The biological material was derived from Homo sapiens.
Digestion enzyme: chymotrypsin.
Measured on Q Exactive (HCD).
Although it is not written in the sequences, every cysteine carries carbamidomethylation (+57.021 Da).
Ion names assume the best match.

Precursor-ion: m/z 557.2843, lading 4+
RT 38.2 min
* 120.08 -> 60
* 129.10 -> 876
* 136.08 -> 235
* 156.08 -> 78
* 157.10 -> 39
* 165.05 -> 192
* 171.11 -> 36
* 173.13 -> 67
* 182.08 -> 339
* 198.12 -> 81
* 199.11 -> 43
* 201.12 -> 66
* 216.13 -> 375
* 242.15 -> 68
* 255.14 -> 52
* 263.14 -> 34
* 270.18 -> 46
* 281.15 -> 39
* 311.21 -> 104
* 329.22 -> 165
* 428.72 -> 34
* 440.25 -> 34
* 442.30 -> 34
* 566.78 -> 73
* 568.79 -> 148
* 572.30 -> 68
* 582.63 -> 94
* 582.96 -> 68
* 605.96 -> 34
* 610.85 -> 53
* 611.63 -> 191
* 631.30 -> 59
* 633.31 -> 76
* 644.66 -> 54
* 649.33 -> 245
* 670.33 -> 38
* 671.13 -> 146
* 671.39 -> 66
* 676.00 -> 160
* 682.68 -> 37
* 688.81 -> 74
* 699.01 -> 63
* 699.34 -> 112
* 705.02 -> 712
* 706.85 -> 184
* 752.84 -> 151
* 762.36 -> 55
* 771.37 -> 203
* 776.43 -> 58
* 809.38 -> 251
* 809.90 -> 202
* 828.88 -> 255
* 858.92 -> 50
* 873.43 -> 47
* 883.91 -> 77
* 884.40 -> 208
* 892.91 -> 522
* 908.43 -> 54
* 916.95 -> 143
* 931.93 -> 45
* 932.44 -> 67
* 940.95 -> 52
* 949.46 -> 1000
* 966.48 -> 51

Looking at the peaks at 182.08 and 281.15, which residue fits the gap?
They sit 99.07 apart, and that matches valine (V) (residue mass 99.07).

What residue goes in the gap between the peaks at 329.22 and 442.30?
A gap of 113.08 fits leucine or isoleucine (L/I), residue mass 113.08.

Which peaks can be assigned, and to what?
182.08 (y1 +Y) | 281.15 (y2 +V) | 568.79 (y9++) | 633.31 (y10++ +E) | 706.85 (y11++ +F) | 771.37 (y12++ +E) | 828.88 (y13++ +D) | 892.91 (y14++ +Q) | 949.46 (y15++ +L) | 676.00 (y16+++ +K) | 705.02 (y17+++ +S) | 201.12 (b2 +IS) | 329.22 (b3 +K) | 442.30 (b4 +L) | 649.33 (b16+++) | 263.14 (y2-H2O) | 762.36 (y12-H2O++) | 883.91 (y14-H2O++) | 884.40 (y14-NH3++) | 940.95 (y15-NH3++) | 311.21 (b3-H2O) | 173.13 (a2) | 198.12 (int(SK-H2O)) | 216.13 (int(SK)) | 242.15 (int(LQ)) | 120.08 (imm(F)) | 136.08 (imm(Y))

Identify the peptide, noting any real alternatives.
ISKLQDEFENRTRNVDVY
ID confidence: 0.99

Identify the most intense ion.
The signal at m/z 949.46 corresponds to y15++, namely the last 15 residues (LQDEFENRTRNVDVY), charge 2+.

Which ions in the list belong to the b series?
b2, b3, b4 and b16.